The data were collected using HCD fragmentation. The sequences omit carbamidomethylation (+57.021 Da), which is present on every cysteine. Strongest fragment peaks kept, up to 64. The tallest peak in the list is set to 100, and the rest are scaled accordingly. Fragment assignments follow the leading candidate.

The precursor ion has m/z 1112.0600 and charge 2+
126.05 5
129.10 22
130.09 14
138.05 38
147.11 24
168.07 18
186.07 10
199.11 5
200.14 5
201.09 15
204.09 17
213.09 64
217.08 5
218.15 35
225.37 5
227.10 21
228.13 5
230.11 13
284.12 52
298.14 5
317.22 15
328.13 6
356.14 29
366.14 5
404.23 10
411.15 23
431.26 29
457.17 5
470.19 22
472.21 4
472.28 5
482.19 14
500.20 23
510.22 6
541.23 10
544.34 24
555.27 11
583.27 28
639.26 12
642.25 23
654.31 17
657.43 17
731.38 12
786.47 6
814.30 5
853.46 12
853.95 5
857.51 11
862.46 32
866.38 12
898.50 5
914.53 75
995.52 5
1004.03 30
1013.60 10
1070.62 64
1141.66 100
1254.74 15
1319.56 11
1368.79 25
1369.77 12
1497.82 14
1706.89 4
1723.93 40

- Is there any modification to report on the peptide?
  The answer is no.

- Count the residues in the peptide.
  It contains 22 residues.

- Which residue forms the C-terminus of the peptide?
  It is lysine (K).

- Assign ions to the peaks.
  129.10 y1-H2O
130.09 y1-NH3
147.11 y1
199.11 int. PE-CO
200.14 y2-H2O
201.09 int. AE
213.09 int. PD
217.08 b2
218.15 y2
227.10 int. PE
228.13 int. NI
284.12 int. PDA
298.14 int. APE
317.22 y3
356.14 int. PEE
411.15 b4-H2O
431.26 y4
470.19 int. PEEN
472.21 a5
482.19 b5-H2O
500.20 b5
510.22 int. PDAPE
544.34 y5
583.27 int. PEENI
639.26 int. PDAPEE
654.31 int. PEENIA
657.43 y6
786.47 y7
853.46 y17-H2O²⁺
853.95 y17-NH3²⁺
857.51 y8
862.46 y17²⁺
914.53 y9
1004.03 y20²⁺
1013.60 y10
1070.62 y11
1141.66 y12
1254.74 y13
1368.79 y14
1497.82 y15
1706.89 y17-NH3
1723.93 y17

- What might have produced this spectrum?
  ESPDAPEENIAGVGAEILNVAK
Confidence: firm, 99%

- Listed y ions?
  y1, y2, y3, y4, y5, y6, y7, y8, y9, y10, y11, y12, y13, y14, y15, y17 and y20.